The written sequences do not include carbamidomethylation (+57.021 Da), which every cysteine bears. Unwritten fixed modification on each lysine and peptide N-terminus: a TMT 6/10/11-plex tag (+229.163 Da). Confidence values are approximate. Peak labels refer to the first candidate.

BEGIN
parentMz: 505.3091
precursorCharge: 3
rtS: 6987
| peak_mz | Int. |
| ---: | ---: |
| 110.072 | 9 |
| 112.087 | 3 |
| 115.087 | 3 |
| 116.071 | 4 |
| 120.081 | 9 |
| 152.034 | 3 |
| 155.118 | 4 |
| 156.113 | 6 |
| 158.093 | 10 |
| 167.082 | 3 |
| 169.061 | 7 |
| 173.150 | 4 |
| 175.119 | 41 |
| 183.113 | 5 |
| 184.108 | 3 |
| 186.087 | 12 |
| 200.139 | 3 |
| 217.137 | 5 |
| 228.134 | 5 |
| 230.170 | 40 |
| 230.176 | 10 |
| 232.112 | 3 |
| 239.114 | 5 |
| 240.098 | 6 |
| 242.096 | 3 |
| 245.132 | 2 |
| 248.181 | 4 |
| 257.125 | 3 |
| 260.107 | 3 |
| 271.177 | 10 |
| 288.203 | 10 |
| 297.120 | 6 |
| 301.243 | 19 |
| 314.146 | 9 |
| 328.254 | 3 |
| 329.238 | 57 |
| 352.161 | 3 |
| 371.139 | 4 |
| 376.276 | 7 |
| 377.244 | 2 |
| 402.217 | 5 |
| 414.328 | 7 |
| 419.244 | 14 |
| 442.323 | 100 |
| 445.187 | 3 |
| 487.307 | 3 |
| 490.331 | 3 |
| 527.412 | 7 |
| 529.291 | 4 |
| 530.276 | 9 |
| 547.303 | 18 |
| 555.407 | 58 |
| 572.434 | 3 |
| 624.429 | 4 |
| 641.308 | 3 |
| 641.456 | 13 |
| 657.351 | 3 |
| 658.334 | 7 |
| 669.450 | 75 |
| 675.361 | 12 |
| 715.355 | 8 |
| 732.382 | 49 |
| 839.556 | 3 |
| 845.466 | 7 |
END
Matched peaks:
imm R-NH3	112.087
y1-NH3	158.093
y1	175.119
int GQ	186.087
int LN-CO	200.139
int ML-CO	217.137
int LN	228.134
whole tag	230.170
int QM-CO	232.112
int ML	245.132
int QQ	257.125
int QM	260.107
y2-NH3	271.177
y2	288.203
a1	301.243
int GQQ	314.146
b1	329.238
y3-NH3	402.217
a2	414.328
y3	419.244
b2	442.323
int GQQM	445.187
a3	527.412
y4-H2O	529.291
y4-NH3	530.276
y4	547.303
b3	555.407
a4	641.456
y5-NH3	658.334
b4	669.450
y5	675.361
y6-NH3	715.355
y6	732.382
b6	839.556
y7	845.466
Putative peptide: VLLNIGQQMLR [firm, 99%]
PTMs: only the fixed ones | Elemental formula: C64[13C]4H121N18[15N]O17S | Theoretical neutral mass: 1512.9013 Da | Intensity explained: 83% | Bonds covered: 10 of 10 | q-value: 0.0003 | Measured neutral mass: 1512.905 Da

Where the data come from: The sample under study is from Homo sapiens. Sample conditions: run type: fraction series; material: cells; fraction: 8. Digestion protease: trypsin. Instrument used: Q Exactive HF. Fragmentation used: HCD.